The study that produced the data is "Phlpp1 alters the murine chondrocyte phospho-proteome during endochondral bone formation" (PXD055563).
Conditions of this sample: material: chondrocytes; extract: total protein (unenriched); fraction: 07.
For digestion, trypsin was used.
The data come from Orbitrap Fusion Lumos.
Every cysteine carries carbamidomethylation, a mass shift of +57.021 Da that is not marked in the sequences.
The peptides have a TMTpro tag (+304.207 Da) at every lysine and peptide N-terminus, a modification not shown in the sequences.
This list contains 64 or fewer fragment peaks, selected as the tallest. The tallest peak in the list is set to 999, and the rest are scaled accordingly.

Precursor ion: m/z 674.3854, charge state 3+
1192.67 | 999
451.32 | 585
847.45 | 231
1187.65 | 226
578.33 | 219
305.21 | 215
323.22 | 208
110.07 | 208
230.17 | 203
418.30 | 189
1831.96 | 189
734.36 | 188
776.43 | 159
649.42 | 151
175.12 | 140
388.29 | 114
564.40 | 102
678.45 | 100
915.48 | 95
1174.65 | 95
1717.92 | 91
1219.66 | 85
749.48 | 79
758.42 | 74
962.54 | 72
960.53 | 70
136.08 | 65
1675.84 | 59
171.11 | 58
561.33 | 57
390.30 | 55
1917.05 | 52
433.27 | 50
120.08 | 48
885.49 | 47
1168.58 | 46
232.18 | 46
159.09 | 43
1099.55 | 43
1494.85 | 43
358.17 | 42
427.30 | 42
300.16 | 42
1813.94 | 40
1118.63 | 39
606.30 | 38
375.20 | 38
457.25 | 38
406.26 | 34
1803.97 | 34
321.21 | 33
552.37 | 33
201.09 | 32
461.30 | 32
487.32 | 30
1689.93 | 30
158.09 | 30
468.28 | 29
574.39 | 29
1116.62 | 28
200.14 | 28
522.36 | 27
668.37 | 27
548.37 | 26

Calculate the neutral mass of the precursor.
Using (m/z − 1.00728) × 3, the mass is 2020.134 Da.

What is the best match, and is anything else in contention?
EGDQLIVPSEPTK (near certain, 99%)

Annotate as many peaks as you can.
- 451.32: y1
- 552.37: y2
- 649.42: y3
- 962.54: y6
- 606.30: b3
- 734.36: b4
- 847.45: b5
- 960.53: b6
- 406.26: a1
- 305.21: intact tag

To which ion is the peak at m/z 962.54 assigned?
The peak at m/z 962.54 comes from y6, that is, the last 6 residues (PSEPTK), charge 1+.

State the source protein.
DNA ligase 1 (Lig1, P37913), residues 175 to 187.

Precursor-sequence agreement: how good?
With a calculated m/z of 674.3852, the error comes to +0.3 ppm.